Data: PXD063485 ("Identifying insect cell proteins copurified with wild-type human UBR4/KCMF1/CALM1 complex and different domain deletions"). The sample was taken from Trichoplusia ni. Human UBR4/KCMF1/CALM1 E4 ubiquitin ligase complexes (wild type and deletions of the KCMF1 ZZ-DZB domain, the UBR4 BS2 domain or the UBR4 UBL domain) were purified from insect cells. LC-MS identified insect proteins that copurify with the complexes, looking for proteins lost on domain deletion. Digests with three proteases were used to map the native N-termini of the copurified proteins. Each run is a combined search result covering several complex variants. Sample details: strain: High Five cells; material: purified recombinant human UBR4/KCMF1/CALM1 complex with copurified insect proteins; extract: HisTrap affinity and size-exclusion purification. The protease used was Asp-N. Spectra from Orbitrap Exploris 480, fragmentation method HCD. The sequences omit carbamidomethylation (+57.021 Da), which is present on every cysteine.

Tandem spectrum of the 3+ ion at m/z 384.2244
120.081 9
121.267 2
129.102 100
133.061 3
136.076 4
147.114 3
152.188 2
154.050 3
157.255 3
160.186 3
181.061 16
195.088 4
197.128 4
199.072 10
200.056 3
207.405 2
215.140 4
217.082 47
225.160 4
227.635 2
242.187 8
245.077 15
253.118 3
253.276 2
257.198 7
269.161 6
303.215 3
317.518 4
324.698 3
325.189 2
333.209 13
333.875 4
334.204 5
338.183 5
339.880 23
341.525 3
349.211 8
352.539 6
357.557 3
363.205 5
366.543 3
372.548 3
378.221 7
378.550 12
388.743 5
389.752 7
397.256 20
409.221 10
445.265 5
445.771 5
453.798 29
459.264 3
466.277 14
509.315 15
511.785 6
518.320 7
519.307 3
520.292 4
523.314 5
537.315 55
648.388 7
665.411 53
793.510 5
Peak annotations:
147.114: y1+ +K
303.215: y2+ +R
466.277: y3+ +Y
537.315: y4+ +A
269.161: y4++
665.411: y5+ +K
333.209: y5++
793.510: y6+ +K
397.256: y6++
453.798: y7++ +L
518.320: y8++ +E
245.077: b2+ +DE
129.102: y1-H2O+
519.307: y4-H2O+
520.292: y4-NH3+
648.388: y5-NH3+
324.698: y5-NH3++
388.743: y6-NH3++
509.315: y8-H2O++
217.082: a2+
378.221: p-H2O+++
378.550: p-NH3+++
242.187: int LK
257.198: int KK
363.205: int KAY
136.076: immonium Y
Candidates:
#1 DELKKAYRK: 90%
#2 DEIKKAYRK: 5%
The I/L forms fit the peaks equally well.
Precursor error: +0.7 ppm
Explained intensity: 70%
Peptide ends: one end was not made by the enzyme
Residues whose order the peaks leave open: none